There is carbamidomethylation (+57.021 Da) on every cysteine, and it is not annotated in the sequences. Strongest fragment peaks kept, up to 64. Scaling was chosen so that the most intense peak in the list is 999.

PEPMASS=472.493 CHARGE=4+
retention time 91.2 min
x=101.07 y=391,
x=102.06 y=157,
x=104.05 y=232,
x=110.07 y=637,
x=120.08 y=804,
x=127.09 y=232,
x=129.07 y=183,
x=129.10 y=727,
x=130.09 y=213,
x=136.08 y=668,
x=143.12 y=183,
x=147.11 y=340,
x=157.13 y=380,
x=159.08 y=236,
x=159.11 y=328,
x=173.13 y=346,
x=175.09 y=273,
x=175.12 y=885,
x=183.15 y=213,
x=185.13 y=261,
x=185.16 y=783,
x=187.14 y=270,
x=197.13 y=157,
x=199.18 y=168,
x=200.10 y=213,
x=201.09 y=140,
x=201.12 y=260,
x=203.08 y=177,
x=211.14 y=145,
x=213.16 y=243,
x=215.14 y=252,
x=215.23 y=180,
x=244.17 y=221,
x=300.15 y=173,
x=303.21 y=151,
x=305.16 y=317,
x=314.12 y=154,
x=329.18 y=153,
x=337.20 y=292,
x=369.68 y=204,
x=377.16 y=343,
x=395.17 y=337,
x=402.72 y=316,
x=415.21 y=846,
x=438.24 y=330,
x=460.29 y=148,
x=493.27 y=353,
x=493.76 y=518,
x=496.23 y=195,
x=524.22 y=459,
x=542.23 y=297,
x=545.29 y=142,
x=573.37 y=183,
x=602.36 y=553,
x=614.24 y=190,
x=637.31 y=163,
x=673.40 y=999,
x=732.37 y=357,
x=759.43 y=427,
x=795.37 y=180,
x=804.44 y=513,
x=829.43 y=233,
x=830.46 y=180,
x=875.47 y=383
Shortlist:
1. EQHFITGAQAMAEAVKR (confidence 99%)
Mods: none; Molecular formula: C81H131N25O25S; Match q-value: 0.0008; Neutral mass: 1885.943 Da; Order not fixed by the main ion series: E1-H3, I5-Q9, E13-V15
Assigned peaks:
  101.07 Q immonium
  102.06 a1
  104.05 M immonium
  110.07 H immonium
  120.08 F immonium
  129.07 int. GA
  159.08 int. TG
  175.09 int. AM-CO
  175.12 y1
  187.14 int. IT-CO
  197.13 int. IT-H2O
  200.10 int. AQ
  201.09 int. AE
  203.08 int. AM
  215.14 int. IT
  300.15 int. EAV
  303.21 y2
  337.20 y6 2+
  369.68 b6-H2O 2+
  377.16 b3-H2O
  395.17 b3
  402.72 y7 2+
  438.24 y8 2+
  493.27 y9-H2O 2+
  493.76 y9-NH3 2+
  524.22 b4-H2O
  542.23 b4
  602.36 y5
  637.31 b5-H2O
  673.40 y6
  795.37 b7-H2O
  804.44 y7
  875.47 y8

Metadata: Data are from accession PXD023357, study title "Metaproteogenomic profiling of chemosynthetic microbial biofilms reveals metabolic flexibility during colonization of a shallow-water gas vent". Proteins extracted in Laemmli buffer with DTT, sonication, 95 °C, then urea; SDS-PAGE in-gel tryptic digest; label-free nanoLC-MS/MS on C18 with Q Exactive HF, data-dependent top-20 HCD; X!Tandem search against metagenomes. Sample details: organism: microbial mat metagenome (Epsilon- and Gammaproteobacteria); material: filamentous microbial biofilm; setting: shallow-water marine gas vent, about 3 m depth; extract: total protein, Laemmli buffer and urea, in-gel trypsin digest; method: label-free nanoLC-MS/MS, C18, Q Exactive HF, data-dependent acquisition. Digestion enzyme: trypsin.